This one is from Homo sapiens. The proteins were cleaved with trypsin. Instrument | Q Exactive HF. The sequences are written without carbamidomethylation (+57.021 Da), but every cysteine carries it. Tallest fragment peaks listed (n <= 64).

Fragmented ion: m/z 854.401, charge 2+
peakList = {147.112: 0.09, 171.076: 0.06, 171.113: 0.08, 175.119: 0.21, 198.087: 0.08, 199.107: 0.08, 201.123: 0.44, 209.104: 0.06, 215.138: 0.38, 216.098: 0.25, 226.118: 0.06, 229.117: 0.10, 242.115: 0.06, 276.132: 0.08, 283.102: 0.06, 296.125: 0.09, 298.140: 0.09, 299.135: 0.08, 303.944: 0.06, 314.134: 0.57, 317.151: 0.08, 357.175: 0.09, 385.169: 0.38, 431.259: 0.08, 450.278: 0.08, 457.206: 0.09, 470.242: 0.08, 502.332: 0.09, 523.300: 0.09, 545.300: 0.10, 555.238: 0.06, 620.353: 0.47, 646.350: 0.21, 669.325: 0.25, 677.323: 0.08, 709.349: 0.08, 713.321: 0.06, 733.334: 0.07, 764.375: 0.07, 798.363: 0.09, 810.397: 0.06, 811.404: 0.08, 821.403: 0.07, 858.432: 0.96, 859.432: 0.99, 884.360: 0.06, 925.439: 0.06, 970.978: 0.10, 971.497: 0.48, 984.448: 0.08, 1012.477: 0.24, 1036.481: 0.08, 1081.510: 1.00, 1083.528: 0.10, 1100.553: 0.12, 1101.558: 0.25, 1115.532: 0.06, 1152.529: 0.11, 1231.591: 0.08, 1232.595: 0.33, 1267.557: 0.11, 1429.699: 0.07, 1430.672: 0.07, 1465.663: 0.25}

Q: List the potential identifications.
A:
  EIPTDAPWEAQHADK (confidence 0.99)

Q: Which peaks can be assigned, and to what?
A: y1 147.112, y4 470.242, y6 669.325, y7 798.363, y8 984.448, y9 1081.510, y10 1152.529, y11 1267.557, y13 1465.663, y13(2+) 733.334, a2 215.138, int. PTD 314.134, int. PTDA 385.169